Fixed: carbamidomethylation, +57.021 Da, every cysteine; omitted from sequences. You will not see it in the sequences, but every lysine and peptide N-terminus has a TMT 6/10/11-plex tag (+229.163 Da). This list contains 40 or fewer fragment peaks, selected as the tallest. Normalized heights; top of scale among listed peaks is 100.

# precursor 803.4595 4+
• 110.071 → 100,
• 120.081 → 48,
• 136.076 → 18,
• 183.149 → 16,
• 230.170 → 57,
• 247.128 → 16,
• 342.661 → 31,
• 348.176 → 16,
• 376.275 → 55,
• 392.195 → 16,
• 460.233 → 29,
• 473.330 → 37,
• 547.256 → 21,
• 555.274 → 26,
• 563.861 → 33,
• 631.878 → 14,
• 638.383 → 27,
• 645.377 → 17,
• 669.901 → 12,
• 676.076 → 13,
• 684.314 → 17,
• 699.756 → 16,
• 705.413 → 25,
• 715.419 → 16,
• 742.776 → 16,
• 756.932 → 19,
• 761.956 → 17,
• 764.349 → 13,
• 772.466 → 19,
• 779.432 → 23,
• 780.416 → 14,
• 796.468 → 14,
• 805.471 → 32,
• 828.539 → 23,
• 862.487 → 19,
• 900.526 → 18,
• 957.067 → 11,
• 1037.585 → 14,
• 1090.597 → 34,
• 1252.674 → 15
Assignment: ITKFENAFLSHVISQHQSLLGNIR
Confidence: 0.90
Close rivals: none in contention
Chemical formula: C140[13C]8H238N38[15N]2O39
Monoisotopic mass: 3209.8079 Da
Share of listed intensity explained: 38%
Bond coverage: 8 of 23
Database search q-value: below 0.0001
Protein: ATP synthase F(1) complex subunit alpha, mitochondrial (Atp5f1a, Q03265)
Protein positions: 504-527
Precursor neutral mass: 3209.809 Da
Residues whose order the peaks leave open: I1-A7, H11-I13, S14-Q15, S18-R24
Peak identities:
Imm-H	110.071
tag ion	230.170
Imm-F	120.081
b10++	805.471
b8++	705.413
y7	772.466
y8	900.526
b9++	761.956
y11	1252.674
b7++	631.878
b10-H2O++	796.468
y9	1037.585

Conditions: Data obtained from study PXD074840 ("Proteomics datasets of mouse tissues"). In terms of species, the sample is from Mus musculus. Conditions of this sample: strain: C57BL/6N; sex: male and female mixed in TMT set. The digest was prepared with trypsin. Acquired on Orbitrap Exploris 240 with HCD.